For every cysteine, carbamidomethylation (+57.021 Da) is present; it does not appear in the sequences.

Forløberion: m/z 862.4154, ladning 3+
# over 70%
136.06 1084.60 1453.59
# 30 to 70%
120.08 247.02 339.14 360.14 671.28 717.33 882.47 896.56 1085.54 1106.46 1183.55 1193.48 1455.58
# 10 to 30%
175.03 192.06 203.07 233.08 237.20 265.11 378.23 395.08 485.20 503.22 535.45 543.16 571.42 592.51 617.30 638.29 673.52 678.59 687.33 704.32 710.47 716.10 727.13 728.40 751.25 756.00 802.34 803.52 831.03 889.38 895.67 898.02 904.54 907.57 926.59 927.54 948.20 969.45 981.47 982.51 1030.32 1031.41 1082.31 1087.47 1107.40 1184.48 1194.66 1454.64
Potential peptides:
1. FFEGPVTGIFSGYVN(+0.98)SMLQEYAK | fairly confident, 90%
Modifications: deamidation on N15; Molecular formula: C121H173N25O36S; Calculated monoisotopic mass: 2584.2196 Da; Error: +1.9 ppm; Share of listed intensity explained: 29%; Source protein: Exportin-2 (CSE1L, P55060); Order not shown by the fragments: F1-V6, G8-Y13, M17-L18, Q19-K23
Explained peaks: 1084.60 [y9] | 136.06 [imm. Y] | 1085.54 [y9 isotope] | 339.14 [b6^2+] | 1183.55 [y10] | 120.08 [imm. F] | 882.47 [y7] | 1184.48 [y10 isotope] | 895.67 [y16-H2O^2+] | 638.29 [y5] | 751.25 [y6 or b14^2+] | 904.54 [y16^2+] | 485.20 [y8^2+] | 969.45 [y8]

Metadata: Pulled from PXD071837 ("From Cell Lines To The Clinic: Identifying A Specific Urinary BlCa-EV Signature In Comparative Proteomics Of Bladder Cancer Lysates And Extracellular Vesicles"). Sample source (organism): Homo sapiens. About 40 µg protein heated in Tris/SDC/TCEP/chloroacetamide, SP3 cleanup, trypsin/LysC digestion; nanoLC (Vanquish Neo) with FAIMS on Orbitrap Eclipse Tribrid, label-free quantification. Peptides were produced with trypsin as the protease. These are HCD spectra acquired on Orbitrap Eclipse. Low-resolution MS/MS; allow 0.5 m/z on fragment masses.